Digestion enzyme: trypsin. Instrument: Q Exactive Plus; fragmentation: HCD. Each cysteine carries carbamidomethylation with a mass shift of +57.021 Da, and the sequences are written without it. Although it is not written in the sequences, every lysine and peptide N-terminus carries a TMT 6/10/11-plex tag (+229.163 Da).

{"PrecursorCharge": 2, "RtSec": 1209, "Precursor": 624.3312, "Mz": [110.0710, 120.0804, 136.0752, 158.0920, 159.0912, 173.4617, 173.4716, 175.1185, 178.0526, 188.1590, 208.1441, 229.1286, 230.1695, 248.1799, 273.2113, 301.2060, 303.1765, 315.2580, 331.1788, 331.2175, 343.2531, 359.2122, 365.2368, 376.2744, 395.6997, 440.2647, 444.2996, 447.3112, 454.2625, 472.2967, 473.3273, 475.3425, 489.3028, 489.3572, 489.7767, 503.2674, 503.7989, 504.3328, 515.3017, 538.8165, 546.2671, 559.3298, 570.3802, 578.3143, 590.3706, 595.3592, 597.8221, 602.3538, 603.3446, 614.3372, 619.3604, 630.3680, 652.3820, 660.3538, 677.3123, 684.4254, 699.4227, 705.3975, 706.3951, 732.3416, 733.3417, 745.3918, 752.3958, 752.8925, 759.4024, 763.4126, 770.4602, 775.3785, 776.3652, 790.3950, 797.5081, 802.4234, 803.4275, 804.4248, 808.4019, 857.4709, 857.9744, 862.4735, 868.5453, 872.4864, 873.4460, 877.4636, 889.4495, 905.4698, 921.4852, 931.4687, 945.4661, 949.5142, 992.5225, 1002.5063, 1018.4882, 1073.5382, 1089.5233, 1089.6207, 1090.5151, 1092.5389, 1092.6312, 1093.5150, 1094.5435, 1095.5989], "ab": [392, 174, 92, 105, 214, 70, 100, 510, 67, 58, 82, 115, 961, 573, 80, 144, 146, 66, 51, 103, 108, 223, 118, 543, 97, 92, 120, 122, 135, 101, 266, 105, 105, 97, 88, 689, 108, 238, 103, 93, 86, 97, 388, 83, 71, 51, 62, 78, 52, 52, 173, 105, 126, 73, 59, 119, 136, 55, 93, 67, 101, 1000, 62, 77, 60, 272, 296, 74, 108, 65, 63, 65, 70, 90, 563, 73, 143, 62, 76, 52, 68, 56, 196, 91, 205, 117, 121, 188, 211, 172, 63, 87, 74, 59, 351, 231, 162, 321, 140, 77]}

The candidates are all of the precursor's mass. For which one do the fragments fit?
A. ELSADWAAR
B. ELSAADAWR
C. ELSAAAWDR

(A)

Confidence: almost certain
Interpreted peaks: {"175.1185": "y(1)", "503.2674": "y(4)", "776.3652": "y(7)", "889.4495": "y(8)", "359.2122": "b(1)", "472.2967": "b(2)", "559.3298": "b(3)", "630.3680": "b(4)", "745.3918": "b(5)", "931.4687": "b(6)", "1002.5063": "b(7)", "1073.5382": "b(8)", "158.0920": "y(1)-NH3", "229.1286": "y(2)-NH3", "331.2175": "a(1)", "444.2996": "a(2)", "159.0912": "W immonium", "230.1695": "whole tag"}